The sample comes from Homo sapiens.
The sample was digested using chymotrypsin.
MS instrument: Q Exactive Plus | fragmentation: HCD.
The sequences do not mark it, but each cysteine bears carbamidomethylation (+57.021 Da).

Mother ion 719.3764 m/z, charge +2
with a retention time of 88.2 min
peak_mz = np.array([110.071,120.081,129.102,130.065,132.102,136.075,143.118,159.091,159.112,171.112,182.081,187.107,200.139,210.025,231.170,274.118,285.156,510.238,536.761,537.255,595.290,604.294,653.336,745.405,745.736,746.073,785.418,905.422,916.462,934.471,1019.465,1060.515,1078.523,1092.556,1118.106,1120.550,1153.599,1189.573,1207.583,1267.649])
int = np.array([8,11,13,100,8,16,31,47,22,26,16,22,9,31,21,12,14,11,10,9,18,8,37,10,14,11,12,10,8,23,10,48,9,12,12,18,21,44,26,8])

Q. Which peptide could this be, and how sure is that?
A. {"AVNPRDPPSWSVL": 0.99}

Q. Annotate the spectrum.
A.
132.10  y1
143.12  a2
159.09  imm W
159.11  SV-CO internal
171.11  b2
187.11  SV internal
231.17  y2
274.12  SW internal
285.16  b3
595.29  b11-H2O(2+)
604.29  b11(2+)
653.34  b6
785.42  y7
916.46  b9-H2O
934.47  b9
1092.56  a10
1120.55  b10
1153.60  y10
1189.57  b11-H2O
1207.58  b11
1267.65  y11

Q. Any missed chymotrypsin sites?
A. 1 found, after W10.